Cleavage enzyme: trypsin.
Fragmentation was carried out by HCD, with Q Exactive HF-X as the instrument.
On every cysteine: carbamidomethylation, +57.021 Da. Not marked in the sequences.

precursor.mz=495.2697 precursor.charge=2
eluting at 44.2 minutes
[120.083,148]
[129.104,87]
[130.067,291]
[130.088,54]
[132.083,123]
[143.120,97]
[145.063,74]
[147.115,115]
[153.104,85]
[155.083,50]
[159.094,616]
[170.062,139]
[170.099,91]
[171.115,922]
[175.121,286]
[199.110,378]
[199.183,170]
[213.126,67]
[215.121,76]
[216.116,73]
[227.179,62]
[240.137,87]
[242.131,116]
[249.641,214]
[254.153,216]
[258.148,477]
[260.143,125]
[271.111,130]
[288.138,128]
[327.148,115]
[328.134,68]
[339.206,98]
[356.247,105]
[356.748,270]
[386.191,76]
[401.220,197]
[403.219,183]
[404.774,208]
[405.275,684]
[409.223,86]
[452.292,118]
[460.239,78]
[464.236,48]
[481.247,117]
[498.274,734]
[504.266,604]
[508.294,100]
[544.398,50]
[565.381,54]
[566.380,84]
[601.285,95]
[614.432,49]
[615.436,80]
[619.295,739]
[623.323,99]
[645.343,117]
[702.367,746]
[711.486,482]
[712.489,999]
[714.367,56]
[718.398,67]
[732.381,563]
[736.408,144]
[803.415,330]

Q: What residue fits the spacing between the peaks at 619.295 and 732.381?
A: Observed difference: 113.086. Matching residue: leucine or isoleucine (L/I). Residue mass: 113.084.

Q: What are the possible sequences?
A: SGLLDTPMR - 90%

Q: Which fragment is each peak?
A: [(145.063, "b2"), (175.121, "y1"), (240.137, "b3-18"), (258.148, "b3"), (386.191, "y3-17"), (403.219, "y3"), (504.266, "y4"), (601.285, "y5-18"), (619.295, "y5"), (714.367, "y6-18"), (732.381, "y6")]
Further peaks fit a co-eluting peptide: WTGFPPER [z=2] - b2 288.138, y3 401.220, y4 498.274, y5 645.343, y6 702.367, y7 803.415